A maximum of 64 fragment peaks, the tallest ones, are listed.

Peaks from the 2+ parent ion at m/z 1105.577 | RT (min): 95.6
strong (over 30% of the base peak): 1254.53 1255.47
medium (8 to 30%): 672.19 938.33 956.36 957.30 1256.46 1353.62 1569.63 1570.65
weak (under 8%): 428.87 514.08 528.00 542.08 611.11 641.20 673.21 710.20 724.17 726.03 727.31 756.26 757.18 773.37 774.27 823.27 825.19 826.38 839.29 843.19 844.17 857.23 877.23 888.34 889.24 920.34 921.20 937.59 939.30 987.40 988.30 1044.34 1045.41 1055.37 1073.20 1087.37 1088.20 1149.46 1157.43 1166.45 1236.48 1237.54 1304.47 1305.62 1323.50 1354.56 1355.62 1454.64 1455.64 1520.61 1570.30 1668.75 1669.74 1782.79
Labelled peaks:
mz,ion
672.19,y6
773.37,y7 +T
888.34,y8 +D
987.40,y9 +V
1044.34,y10 +G
1254.53,y12 +PL
1353.62,y13 +V
1454.64,y14 +T
1569.63,y15 +D
1668.75,y16 +V
542.08,b5
641.20,b6 +V
857.23,b8 +DT
956.36,b9 +V
1166.45,b11 +PL
1236.48,y12-H2O
839.29,b8-H2O
938.33,b9-H2O
1149.46,b11-NH3
1520.61,b15-H2O
673.21,y6 13C
889.24,y8 13C
939.30,b9-H2O 13C
957.30,b9 13C
1045.41,y10 13C
1255.47,y12 13C
1354.56,y13 13C
1455.64,y14 13C
1669.74,y16 13C
Proposed sequence: IDAEIVDTVPLGVDTPADLEK
Match probability: 99%
Other possibilities: nothing close
Modifications: none
Formula: C97H160N22O36
Theoretical neutral mass: 2209.1366 Da
Share of listed intensity explained: 75%
Bond coverage: 10 of 20
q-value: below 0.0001
Stretches of unproven order: I1-I5, P10-L11, P16-K21

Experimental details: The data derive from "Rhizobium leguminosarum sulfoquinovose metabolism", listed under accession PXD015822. Taxonomy: Rhizobium cf. leguminosarum. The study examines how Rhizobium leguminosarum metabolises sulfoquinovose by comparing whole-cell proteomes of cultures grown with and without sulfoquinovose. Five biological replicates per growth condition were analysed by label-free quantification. Experimental condition: material: whole cell lysate; treatment: sulfoquinovose. Peptides were generated by digestion with trypsin. The instrument in this experiment was LTQ Orbitrap Elite; ions were fragmented by CID. Low-resolution MS/MS; allow 0.5 m/z on fragment masses.